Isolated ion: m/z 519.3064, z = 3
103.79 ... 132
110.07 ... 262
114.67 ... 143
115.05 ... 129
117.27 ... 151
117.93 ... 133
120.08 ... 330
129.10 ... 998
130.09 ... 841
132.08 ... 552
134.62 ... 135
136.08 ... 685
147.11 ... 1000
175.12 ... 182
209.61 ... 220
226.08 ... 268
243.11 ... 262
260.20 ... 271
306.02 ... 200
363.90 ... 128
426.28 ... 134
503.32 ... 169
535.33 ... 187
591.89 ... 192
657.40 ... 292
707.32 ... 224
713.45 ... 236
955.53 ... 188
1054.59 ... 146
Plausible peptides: {"NQMITRVPLGSVIK": "99%"}
PTMs: none
Precursor error: +3.7 ppm
Source protein: Amine oxidase [flavin-containing] B (MAOB, P27338)
Order not shown by the fragments: N1-Q2, T5-V7, P8-L9, G10-V12
Interpreted peaks: 129.10 = y1-H2O; 130.09 = y1-NH3; 147.11 = y1; 226.08 = b2-NH3; 243.11 = b2; 260.20 = y2; 503.32 = y5; 535.33 = y10^2; 591.89 = y11^2; 657.40 = y12^2; 713.45 = y7

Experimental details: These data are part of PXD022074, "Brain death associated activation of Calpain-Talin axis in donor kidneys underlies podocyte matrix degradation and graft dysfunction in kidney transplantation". The sample under study is from Homo sapiens. Sample details: run type: fraction series; material: kidney cortex biopsy, pooled; fraction: gel slice 12. For digestion, trypsin was used. Run on Q Exactive HF.